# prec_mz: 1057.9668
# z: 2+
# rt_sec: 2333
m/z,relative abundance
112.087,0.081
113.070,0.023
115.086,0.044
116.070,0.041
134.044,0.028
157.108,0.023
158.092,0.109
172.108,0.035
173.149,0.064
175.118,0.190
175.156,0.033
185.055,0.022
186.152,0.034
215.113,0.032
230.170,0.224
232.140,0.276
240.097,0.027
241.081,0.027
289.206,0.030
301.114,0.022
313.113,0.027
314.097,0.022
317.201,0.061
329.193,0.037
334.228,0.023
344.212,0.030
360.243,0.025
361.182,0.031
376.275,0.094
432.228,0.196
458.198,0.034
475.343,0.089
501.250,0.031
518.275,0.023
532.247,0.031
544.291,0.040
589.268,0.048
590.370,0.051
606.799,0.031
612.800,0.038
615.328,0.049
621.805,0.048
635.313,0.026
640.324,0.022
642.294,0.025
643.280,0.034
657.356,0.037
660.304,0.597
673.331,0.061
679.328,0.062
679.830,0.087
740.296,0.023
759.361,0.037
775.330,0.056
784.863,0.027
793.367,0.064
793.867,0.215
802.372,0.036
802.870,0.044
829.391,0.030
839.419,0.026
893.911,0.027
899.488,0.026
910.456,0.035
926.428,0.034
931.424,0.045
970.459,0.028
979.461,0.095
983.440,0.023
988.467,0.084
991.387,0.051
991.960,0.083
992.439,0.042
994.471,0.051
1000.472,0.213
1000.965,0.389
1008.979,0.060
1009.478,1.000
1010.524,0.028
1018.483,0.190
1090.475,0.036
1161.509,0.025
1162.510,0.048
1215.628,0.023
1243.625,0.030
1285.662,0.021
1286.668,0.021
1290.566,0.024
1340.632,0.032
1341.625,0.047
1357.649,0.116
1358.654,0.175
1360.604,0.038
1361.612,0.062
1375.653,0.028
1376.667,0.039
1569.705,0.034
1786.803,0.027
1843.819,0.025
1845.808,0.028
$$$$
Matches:
* [+229.1629]-SDS[+79.9663]RAQAVSEDAGGNEGR (prob. 0.99)
Elemental formula: C76[13C]4H133N27[15N]O37P
Intensity explained: 40%
Species: Homo sapiens
Residues the ladder does not order: S3-R4, A5-Q6, V8-E10, G14-N15
Assignments:
660.304 → y7
232.140 → y2
230.170 → cleaved tag
432.228 → b2
175.118 → y1
1358.654 → b11-H3PO4 isotope
1357.649 → b11-H3PO4
158.092 → y1-NH3
679.830 → b11-H3PO4^2 isotope
112.087 → Imm-R-NH3
793.367 → y16-H3PO4^2
679.328 → b11-H3PO4^2
1361.612 → y14 isotope
317.201 → b1
1008.979 → precursor-H3PO4^2
775.330 → y8
589.268 → y6
1360.604 → y14
657.356 → b4-H3PO4
1090.475 → y11
643.280 → y7-NH3
458.198 → y4-NH3
215.113 → y2-NH3
501.250 → b3-H3PO4
532.247 → y5
361.182 → y3
289.206 → a1
1161.509 → y12
642.294 → y7-H2O
157.108 → y1-H2O
301.114 → int. GNE

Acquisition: The sample originates from Homo sapiens. Digested with trypsin. Run on Q Exactive.